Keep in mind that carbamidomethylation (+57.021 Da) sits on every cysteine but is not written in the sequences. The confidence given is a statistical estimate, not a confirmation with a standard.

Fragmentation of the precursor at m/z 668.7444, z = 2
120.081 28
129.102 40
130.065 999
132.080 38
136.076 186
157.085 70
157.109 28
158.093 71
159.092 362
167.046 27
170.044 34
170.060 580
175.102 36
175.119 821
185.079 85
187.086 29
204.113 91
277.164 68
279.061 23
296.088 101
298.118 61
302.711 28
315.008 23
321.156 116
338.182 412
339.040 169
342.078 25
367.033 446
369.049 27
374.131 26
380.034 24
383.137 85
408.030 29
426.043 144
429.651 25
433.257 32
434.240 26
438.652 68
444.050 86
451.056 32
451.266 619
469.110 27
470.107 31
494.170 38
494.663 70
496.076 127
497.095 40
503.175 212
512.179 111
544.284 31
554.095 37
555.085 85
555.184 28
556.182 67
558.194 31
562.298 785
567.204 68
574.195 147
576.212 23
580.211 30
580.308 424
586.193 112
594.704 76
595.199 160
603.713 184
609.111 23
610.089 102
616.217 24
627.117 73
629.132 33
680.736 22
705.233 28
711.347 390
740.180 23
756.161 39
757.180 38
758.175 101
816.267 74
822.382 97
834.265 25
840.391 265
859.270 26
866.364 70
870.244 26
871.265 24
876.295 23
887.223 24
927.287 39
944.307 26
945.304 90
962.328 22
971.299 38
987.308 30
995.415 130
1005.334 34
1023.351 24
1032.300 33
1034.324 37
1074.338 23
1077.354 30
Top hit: WQEEMELYR with an iron(III) ion in place of three protons (+52.911 Da); the site is not settled
Confidence: 90%
Taxon: Homo sapiens
Ion assignments: 136.076 is Y immonium, 157.109 is y1-H2O, 158.093 is y1-NH3, 159.092 is W immonium, 175.119 is y1, 298.118 is b2-NH3, 321.156 is y2-NH3, 338.182 is y2, 433.257 is y3-H2O, 434.240 is y3-NH3, 451.266 is y3, 497.095 is b3, 562.298 is y4-H2O, 580.308 is y4, 609.111 is b4-NH3, 711.347 is y5, 757.180 is b5, 822.382 is y6-H2O, 840.391 is y6

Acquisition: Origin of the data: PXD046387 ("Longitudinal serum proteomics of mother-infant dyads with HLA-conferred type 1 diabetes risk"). Origin (species): Homo sapiens. Sample details: material: serum; clinical group: HLA-conferred type 1 diabetes risk. The digesting enzyme was trypsin. Setup: Q Exactive HF, HCD.